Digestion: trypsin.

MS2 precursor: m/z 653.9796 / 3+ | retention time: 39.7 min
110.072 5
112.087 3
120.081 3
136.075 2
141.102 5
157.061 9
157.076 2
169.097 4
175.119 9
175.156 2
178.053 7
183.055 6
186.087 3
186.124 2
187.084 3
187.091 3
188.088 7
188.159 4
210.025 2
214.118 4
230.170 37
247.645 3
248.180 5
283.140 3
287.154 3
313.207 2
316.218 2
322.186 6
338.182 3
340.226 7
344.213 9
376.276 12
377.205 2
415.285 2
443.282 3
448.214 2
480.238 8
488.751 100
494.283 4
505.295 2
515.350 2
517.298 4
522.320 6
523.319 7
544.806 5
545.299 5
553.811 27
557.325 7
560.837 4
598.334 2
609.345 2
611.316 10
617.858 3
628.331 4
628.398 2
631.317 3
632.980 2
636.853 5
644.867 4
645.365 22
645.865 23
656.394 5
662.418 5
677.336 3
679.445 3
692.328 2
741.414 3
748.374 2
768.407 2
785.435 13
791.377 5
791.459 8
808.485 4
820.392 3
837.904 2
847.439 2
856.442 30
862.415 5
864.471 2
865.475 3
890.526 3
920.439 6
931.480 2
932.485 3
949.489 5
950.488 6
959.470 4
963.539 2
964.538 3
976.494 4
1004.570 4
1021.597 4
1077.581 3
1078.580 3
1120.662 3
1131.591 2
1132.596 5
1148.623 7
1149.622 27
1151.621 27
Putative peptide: [TMT6plex]-M[Oxidation]MTM[Oxidation]LDPANAERYR
P(correct): 45%
Alternative assignments: [TMT6plex]-M[Oxidation]M[Oxidation]TMLDPANAERYR (40%)
Neutral mass: 1958.917 Da
Peak identities (top candidate): 112.087 (immonium R-NH3); 136.075 (immonium Y); 175.119 (y1); 230.170 (whole tag); 247.645 (y3^2); 283.140 (int. PAN); 338.182 (y2); 377.205 (b1); 480.238 (y8-NH3^2); 488.751 (y8^2); 494.283 (y3); 677.336 (y5-NH3); 692.328 (b4-CH4SO); 791.377 (y6-NH3); 862.415 (y7-NH3); 920.439 (b6-CH4SO); 959.470 (y8-NH3); 976.494 (y8)